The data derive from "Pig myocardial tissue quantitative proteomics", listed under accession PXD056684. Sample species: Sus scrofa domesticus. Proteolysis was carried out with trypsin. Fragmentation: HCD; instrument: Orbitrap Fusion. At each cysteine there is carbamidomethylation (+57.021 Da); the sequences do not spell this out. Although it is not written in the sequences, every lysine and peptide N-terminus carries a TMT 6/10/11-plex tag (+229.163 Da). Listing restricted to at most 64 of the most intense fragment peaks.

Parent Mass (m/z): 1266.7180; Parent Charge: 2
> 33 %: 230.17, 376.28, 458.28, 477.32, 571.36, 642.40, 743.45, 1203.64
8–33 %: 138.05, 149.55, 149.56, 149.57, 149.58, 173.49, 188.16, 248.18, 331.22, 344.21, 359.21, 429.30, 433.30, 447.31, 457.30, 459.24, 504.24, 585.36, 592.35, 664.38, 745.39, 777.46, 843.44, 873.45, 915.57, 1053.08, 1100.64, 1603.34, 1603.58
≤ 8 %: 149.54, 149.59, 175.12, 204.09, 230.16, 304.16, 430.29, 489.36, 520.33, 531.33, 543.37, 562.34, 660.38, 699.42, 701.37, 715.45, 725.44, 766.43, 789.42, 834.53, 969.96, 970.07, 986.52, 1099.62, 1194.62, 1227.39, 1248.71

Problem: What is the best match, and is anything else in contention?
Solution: EVLATPSLSASFNAPLLDTK (99%)

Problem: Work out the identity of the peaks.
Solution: y1 +K at 376.28, y2 +T at 477.32, y3 +D at 592.35, y6 +PLL at 915.57, y8 +NA at 1100.64, b1 +E at 359.21, b2 +V at 458.28, b3 +L at 571.36, b4 +A at 642.40, b5 +T at 743.45, b5-H2O at 725.44, a1 at 331.22, a2 at 430.29, a3 at 543.37, a5 at 715.45, tag ion at 230.17